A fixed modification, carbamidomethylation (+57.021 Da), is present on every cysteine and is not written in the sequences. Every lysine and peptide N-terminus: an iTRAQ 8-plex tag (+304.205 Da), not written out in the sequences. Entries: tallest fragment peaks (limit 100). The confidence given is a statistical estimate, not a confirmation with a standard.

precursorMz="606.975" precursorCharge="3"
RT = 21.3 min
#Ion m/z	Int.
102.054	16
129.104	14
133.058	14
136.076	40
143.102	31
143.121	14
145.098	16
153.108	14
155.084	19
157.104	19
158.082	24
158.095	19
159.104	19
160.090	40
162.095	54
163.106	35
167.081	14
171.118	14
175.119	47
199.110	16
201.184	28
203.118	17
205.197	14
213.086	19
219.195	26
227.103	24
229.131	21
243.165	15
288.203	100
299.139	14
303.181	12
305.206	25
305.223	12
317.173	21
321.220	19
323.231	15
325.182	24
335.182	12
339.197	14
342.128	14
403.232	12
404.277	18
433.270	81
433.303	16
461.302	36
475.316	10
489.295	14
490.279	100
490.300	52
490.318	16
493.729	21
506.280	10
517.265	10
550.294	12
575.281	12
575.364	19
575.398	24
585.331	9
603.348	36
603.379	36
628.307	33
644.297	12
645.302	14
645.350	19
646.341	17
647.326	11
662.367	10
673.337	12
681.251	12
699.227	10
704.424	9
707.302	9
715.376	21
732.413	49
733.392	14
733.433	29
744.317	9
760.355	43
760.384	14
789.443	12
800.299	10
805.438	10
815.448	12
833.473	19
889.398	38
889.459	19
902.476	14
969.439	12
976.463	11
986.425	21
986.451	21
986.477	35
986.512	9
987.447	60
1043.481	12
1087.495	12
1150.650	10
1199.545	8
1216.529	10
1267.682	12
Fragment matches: 175.119 y1 | 288.203 y2 | 403.232 y3 | 517.265 y4 | 760.355 y6 | 889.398 y7 | 986.451 y8 | 493.729 y8++ | 1087.495 y9 | 1216.529 y10 | 433.270 b1 | 490.300 b2 | 603.379 b3 | 732.413 b4 | 833.473 b5 | 158.095 y1-NH3 | 628.307 y5-NH3 | 969.439 y8-NH3 | 815.448 b5-H2O | 704.424 a4 | 342.128 internal-PED | 102.054 Imm-E
ID: QGIETPEDQNDLR, 99%
Explained intensity: 31%
Source protein: Splicing factor 1 (SF1, A0ABI8AQ22)
Organism: Felis catus
Measured neutral mass: 1817.903 Da
Order not fixed by the main ion series: D8-Q9

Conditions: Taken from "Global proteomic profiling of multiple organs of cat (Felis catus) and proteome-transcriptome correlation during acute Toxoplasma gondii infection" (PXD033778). Species: Felis catus. Experimental condition: time: 7 days post-infection. Protease: trypsin. MS/MS acquired on TripleTOF 5600.